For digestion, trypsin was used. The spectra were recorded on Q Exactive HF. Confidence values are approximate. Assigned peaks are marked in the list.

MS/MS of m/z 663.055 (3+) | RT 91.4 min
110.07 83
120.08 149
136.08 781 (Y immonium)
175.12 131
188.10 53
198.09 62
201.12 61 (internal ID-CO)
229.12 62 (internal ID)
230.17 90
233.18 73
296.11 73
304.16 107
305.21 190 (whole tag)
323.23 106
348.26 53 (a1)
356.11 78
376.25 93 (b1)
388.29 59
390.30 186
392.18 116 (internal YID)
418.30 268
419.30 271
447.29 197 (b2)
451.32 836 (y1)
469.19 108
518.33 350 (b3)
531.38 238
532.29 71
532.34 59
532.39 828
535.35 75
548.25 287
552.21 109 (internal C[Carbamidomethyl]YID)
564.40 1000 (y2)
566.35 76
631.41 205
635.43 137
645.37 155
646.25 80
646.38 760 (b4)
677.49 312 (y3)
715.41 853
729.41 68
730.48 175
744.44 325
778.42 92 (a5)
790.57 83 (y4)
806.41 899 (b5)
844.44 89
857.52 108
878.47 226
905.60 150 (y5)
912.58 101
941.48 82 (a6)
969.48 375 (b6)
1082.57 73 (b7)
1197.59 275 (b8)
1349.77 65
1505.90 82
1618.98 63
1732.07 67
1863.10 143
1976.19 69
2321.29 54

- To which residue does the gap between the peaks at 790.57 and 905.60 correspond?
  Gap 115.03: aspartate (D), residue mass 115.03.

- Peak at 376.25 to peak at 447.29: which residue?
  The residue matching the gap of 71.04 is alanine (A), residue mass 71.04.

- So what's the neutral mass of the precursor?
  1986.143 Da, calculated as (m/z − 1.00728) × 3.

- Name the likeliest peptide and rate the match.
  [TMTpro]-AAAQC[Carbamidomethyl]YIDLIIK[TMTpro] (prob. 99%)
Apparently also in the isolation window: [TMTpro]-VQVVVTVLDYDK[TMTpro], charge 3, m/z 662.73; its peaks: b2 at 532.34 | y2 at 566.35 | b3 at 631.41 | y3 at 729.41 | b4 at 730.48 | y4 at 844.44